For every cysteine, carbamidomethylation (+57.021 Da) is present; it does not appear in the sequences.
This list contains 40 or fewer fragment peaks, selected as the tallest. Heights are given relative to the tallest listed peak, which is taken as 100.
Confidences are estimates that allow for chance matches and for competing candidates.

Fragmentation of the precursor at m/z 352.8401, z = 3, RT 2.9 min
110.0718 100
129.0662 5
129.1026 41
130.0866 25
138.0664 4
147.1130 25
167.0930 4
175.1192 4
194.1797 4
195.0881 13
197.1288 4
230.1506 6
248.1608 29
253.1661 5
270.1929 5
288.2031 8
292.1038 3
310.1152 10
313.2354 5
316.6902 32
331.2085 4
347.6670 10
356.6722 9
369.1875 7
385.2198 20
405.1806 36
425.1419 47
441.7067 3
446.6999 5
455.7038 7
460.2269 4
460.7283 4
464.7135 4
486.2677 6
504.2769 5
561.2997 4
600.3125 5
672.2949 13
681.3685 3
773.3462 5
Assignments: 110.0718 -> imm(H) | 425.1419 -> b4 | 129.1026 -> y1-18 | 405.1806 -> b7^2+ | 316.6902 -> y5^2+ | 248.1608 -> y2 | 147.1130 -> y1 | 130.0866 -> y1-17 | 385.2198 -> internal-DLR | 195.0881 -> b2 | 310.1152 -> b3 | 347.6670 -> b6^2+ | 455.7038 -> b8^2+ | 486.2677 -> internal-LRN[Deamidated]T | 230.1506 -> y2-18 | 270.1929 -> internal-LR | 446.6999 -> b8-18^2+ | 167.0930 -> a2 | 460.2269 -> y8^2+ | 292.1038 -> b3-18
Match: HGDDLRN[Deamidated]TK
How sure: 0.99
Modified residues: deamidation on N7 | Calculated mass: 1055.4996 Da | Share of listed intensity explained: 80% | Bond coverage: 7 of 8 | Order not fixed by the main ion series: L5-R6

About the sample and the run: Sample from Homo sapiens. Recorded for this sample: material: saliva; clinical group: healthy; fraction: 6. The digestion used trypsin. The peptide ions were fragmented by HCD.